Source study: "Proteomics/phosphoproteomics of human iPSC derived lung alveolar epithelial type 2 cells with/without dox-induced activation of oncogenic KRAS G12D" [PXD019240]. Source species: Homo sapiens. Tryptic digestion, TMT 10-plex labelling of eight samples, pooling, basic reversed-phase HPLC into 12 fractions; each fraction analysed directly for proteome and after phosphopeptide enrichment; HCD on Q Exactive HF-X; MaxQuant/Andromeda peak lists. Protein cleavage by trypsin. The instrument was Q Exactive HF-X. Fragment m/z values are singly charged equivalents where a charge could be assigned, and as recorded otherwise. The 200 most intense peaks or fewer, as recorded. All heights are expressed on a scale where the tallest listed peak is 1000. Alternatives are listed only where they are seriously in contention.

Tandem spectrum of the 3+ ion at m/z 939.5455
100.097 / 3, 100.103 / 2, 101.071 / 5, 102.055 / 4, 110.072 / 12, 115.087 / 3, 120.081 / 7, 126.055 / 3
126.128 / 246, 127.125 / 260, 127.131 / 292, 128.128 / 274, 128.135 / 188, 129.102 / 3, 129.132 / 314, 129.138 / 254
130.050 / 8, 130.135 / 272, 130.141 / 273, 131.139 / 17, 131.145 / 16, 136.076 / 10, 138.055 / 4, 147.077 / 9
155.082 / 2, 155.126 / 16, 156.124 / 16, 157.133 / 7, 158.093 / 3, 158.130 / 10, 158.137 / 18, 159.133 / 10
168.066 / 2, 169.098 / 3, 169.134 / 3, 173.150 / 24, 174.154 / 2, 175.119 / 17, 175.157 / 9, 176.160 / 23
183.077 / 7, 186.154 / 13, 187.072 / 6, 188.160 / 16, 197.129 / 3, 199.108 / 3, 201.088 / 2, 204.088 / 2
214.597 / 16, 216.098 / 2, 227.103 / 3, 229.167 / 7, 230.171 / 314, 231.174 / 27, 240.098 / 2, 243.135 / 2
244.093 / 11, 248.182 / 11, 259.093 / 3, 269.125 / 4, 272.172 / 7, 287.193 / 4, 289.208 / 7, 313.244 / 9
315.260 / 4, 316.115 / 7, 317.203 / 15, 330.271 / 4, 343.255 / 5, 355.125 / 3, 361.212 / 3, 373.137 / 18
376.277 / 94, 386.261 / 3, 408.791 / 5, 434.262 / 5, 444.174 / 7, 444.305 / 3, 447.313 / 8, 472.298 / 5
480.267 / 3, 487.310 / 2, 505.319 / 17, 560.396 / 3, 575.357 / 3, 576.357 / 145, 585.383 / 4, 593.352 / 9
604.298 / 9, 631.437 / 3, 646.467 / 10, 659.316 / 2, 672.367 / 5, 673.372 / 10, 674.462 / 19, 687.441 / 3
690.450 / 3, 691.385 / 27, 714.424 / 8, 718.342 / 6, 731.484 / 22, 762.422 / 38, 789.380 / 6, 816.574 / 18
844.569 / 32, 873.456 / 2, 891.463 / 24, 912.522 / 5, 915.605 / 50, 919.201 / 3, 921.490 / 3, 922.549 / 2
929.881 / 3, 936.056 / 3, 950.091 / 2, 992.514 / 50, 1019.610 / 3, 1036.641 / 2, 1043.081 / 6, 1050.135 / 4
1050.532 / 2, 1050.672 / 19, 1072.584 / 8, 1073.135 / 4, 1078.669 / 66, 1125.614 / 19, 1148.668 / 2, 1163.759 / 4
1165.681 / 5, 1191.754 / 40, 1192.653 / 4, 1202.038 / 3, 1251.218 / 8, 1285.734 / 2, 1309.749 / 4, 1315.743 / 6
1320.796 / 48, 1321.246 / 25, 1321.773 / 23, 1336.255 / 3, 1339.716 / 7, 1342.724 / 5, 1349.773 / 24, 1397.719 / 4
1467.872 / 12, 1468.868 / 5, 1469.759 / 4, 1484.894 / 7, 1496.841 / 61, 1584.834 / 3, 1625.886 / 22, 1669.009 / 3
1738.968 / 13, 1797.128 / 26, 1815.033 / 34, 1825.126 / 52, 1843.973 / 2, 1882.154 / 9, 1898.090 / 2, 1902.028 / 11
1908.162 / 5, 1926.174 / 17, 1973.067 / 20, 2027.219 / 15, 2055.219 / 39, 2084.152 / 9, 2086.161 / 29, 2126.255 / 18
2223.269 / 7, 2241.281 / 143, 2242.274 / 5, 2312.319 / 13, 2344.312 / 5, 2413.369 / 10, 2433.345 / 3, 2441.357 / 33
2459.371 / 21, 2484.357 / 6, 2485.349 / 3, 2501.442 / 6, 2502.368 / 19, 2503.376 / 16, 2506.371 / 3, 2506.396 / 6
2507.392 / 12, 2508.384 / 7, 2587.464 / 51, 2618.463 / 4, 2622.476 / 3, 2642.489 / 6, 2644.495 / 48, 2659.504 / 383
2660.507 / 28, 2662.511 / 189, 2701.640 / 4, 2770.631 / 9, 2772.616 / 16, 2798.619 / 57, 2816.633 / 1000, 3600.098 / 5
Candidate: [+229.1629]-SK[+229.1629]GIAYIEFK[+229.1629]TEADAEK[+229.1629], almost certain
PTMs: a TMT 6/10/11-plex tag on the N-terminus, a TMT 6/10/11-plex tag on K2, a TMT 6/10/11-plex tag on K10 and a TMT 6/10/11-plex tag on K17 | Theoretical neutral mass: 2815.6143 Da | Precursor error: +0.1 ppm | Backbone bonds with an ion: 16 of 16 | Protein: Nucleolin (NCL, P19338)
Marked peaks:
102.055: immonium E
120.081: immonium F
126.128: tag reporter
127.125: tag reporter
127.131: tag reporter
128.128: tag reporter
128.135: tag reporter
129.132: tag reporter
129.138: tag reporter
130.135: tag reporter
130.141: tag reporter
131.139: tag reporter
131.145: tag reporter
136.076: immonium Y
230.171: intact tag
231.174: intact tag isotope
289.208: a1
316.115: EAD internal
317.203: b1
376.277: y1
487.310: y2-H2O
505.319: y2
576.357: y3
646.467: a2
673.372: y4-H2O
674.462: b2
691.385: y4
731.484: b3
762.422: y5
816.574: a4
844.569: b4
873.456: y6-H2O
891.463: y6
915.605: b5
992.514: y7
1050.672: a6
1078.669: b6
1163.759: a7
1191.754: b7
1320.796: b8
1349.773: y8
1467.872: b9
1468.868: b9 isotope
1496.841: y9
1625.886: y10
1738.968: y11
1797.128: a10
1825.126: b10
1902.028: y12
1908.162: b11-H2O
1926.174: b11
1973.067: y13
2027.219: a12
2055.219: b12
2086.161: y14
2126.255: b13
2223.269: b14-H2O
2241.281: b14
2242.274: b14 isotope
2312.319: b15
2413.369: a16
2441.357: b16
2816.633: prec